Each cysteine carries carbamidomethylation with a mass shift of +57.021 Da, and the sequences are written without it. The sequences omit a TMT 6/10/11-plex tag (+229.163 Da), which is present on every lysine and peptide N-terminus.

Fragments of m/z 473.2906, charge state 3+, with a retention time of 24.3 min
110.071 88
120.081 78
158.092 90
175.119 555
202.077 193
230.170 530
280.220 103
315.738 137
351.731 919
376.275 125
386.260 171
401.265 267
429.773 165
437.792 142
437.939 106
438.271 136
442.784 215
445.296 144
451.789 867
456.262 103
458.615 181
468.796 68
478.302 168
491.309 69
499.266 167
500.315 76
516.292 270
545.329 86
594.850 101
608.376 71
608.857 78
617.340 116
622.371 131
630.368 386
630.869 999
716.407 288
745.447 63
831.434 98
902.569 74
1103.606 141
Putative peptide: KDTVNNLR (85%); or another sequence or form (15%)
Elemental formula: C55[13C]8H110N16[15N]2O18 | Precursor mass error: +3.2 ppm | Intensity explained: 48% | Cleavages seen: 4 of 7 | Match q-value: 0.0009 | Precursor neutral mass: 1416.850 Da
Fragment annotation: y_1 = 175.12, y_4 = 516.29, y_6 = 716.41, y_7 = 831.43, b_2²⁺ = 351.73, b_4 = 902.57, b_4²⁺ = 451.79, b_7²⁺ = 622.37, y_1-NH3 = 158.09, y_4-NH3 = 499.27, b_4-H2O²⁺ = 442.78, whole tag = 230.17

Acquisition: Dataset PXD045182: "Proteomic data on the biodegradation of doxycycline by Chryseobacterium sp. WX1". Species of origin: Chryseobacterium sp. P567. Conditions of this sample: strain: WX1; material: cells; time: 24 h; medium: doxycycline degradation medium. Proteins were cut into peptides with trypsin. The fragmentation method was HCD, and the measurements were made on Orbitrap Exploris 480.